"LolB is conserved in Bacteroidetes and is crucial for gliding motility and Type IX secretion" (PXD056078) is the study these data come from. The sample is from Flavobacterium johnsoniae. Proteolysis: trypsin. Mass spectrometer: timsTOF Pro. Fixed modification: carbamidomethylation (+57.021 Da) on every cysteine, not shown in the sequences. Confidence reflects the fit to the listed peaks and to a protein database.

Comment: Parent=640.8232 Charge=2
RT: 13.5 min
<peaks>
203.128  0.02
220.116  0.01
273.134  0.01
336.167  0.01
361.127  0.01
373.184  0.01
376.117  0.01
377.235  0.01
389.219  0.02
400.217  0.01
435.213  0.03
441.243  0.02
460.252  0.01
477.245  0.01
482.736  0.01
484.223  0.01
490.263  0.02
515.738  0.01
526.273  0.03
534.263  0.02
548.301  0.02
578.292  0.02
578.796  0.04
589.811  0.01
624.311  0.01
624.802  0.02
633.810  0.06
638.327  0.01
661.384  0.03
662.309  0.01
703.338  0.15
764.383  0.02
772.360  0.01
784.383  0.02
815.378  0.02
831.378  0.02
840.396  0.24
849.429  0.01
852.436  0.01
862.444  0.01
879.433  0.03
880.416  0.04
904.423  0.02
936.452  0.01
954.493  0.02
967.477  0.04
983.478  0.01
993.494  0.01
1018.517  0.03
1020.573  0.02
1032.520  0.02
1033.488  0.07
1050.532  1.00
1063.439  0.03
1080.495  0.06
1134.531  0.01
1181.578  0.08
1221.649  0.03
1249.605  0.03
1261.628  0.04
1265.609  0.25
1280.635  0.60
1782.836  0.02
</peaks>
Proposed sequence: VMPLHGEGAQNK
Chance of being right: 0.99
Lower-ranked matches: n/a
Chemical formula: C54H89N17O17S
Precursor mass error: -1.9 ppm
Explained intensity: 61%
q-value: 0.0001
Residues whose order the peaks leave open: G6-E7, Q10-N11
Annotated peaks:
y(3) 389.219
y(4) 460.252
y(9)(2+) 477.245
y(7) 703.338
b(7) 764.383
y(8) 840.396
y(9)-NH3 936.452
y(10)-H2O 1032.520
y(10) 1050.532
b(11) 1134.531
y(11) 1181.578
p 1280.635